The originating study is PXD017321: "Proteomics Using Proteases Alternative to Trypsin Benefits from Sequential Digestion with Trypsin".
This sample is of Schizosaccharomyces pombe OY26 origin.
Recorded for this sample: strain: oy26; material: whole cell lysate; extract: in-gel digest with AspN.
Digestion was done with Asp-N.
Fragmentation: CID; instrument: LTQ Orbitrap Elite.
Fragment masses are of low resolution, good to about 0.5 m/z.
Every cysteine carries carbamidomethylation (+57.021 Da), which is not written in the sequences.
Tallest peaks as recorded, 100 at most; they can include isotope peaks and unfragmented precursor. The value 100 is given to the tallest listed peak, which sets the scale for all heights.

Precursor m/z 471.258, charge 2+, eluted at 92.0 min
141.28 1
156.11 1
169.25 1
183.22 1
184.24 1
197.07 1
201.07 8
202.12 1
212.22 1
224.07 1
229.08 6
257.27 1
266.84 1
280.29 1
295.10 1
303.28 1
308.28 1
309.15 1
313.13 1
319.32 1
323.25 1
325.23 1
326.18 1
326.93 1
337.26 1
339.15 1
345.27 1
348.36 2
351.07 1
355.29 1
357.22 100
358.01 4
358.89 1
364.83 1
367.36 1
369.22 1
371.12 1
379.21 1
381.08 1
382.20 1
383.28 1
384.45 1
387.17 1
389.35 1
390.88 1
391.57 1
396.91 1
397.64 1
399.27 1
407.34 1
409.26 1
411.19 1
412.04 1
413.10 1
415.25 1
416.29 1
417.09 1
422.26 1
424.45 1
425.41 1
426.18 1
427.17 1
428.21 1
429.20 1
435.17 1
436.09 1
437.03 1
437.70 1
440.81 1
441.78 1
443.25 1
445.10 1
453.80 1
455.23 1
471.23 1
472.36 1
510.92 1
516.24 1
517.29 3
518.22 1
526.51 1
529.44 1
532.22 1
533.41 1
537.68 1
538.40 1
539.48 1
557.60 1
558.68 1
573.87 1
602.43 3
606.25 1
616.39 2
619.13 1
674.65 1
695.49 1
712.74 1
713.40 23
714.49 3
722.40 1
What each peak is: 517.29: y4+ | 713.40: y6+ | 357.22: y6++ | 229.08: b2+ | 201.07: a2+ | 518.22: y4+ isotope | 714.49: y6+ isotope
Candidate: DIPVTFLH, probability 90%
Elemental formula: C45H68N10O12 | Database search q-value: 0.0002 | Source protein: Protein sds23/moc1 (sds23, Q09826) | Location: 44-51 | Taxon: Schizosaccharomyces pombe